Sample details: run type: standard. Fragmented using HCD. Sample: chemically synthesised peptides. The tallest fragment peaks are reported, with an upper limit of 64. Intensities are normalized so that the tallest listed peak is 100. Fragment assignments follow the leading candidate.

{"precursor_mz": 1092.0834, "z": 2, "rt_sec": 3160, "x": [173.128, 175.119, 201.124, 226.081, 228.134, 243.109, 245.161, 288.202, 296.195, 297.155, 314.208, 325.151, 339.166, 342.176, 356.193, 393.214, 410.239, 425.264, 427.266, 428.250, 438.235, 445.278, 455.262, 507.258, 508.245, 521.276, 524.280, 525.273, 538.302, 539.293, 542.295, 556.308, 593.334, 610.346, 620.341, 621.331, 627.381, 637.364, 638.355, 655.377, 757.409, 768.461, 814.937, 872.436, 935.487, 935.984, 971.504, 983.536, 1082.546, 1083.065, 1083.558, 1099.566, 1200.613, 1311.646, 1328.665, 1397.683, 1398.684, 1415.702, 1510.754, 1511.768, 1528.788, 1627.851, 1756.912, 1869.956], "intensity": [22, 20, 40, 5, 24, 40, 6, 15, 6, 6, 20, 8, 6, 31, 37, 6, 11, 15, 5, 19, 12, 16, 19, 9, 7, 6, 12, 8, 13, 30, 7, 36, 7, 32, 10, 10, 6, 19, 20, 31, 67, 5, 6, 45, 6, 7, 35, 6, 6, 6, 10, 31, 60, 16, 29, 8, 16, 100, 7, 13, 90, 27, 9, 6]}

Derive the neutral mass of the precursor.
2182.152 Da [(m/z − 1.00728) × 2].

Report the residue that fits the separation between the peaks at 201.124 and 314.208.
Taking the difference yields 113.084, in agreement with leucine or isoleucine (L/I), residue mass 113.084.

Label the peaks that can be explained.
1415.702 is y12; 1528.788 is y13; 757.409 is y6; 1200.613 is y10; 872.436 is y7; 243.109 is internal NQ; 201.124 is b2; 356.193 is internal INQ; 556.308 is b5; 971.504 is y8; 610.346 is y5; 1099.566 is y9; 342.176 is internal NQV; 655.377 is b6; 1328.665 is y11; 1627.851 is y14; 228.134 is internal IN; 173.128 is a2; 314.208 is b3; 638.355 is b6-NH3; 175.119 is y1; 637.364 is b6-H2O; 428.250 is b4; 455.262 is internal INQV; 1398.684 is y12-NH3; 1311.646 is y11-NH3; 425.264 is y3; 288.202 is y2; 538.302 is b5-H2O; 1511.768 is y13-NH3; 410.239 is b4-H2O; 1083.558 is parent-NH3++; 1397.683 is y12-H2O; 935.984 is y16++ isotope; 1869.956 is y16; 296.195 is b3-H2O; 1082.546 is y9-NH3; 1083.065 is parent-H2O++; 935.487 is y16++; 627.381 is a6; 768.461 is b7

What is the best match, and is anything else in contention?
SIINQVLSQTQVDFANHLR - 0.99

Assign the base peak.
Ion: y12. m/z: 1415.702. Corresponds to the last 12 residues (SQTQVDFANHLR), charge 1+.

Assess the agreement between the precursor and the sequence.
By calculation the m/z is 1092.0820, which means an error of +1.3 ppm.

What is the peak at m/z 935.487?
Ion: y16++. m/z: 935.487. Corresponds to the last 16 residues (NQVLSQTQVDFANHLR), charge 2+.

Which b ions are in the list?
b2, b3, b4, b5, b6 and b7.